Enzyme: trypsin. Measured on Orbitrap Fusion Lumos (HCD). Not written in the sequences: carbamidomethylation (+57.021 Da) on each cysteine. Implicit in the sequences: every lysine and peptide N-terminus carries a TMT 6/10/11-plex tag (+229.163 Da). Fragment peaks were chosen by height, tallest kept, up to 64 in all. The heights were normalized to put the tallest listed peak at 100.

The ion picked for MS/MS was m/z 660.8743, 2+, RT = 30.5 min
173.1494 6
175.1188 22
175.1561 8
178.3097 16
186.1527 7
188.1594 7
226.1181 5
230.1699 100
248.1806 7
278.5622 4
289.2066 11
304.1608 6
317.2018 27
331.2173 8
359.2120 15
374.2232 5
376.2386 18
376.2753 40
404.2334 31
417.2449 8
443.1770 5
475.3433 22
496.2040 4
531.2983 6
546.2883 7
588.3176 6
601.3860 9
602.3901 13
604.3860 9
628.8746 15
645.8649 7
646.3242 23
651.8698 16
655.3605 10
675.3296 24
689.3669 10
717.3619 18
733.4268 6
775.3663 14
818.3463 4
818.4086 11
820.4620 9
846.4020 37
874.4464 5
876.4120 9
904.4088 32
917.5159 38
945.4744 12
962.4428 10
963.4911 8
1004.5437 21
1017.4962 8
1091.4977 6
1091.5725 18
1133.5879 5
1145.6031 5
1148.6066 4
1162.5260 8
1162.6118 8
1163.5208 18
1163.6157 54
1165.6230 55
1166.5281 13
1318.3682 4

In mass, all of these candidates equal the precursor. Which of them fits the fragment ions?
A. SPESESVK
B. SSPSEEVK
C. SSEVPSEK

B fits best.

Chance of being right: 0.99
Matched peaks:
y1 376.28
y2 475.34
y3 604.39
y4 733.43
y5 820.46
y6 917.52
y7 1004.54
b1 317.20
b2 404.23
b4 588.32
b5 717.36
b6 846.40
b7 945.47
a1 289.21
a2 376.24
a5 689.37
a6 818.41
prec-H2O++ 651.87
int(PSEE) 443.18
whole tag 230.17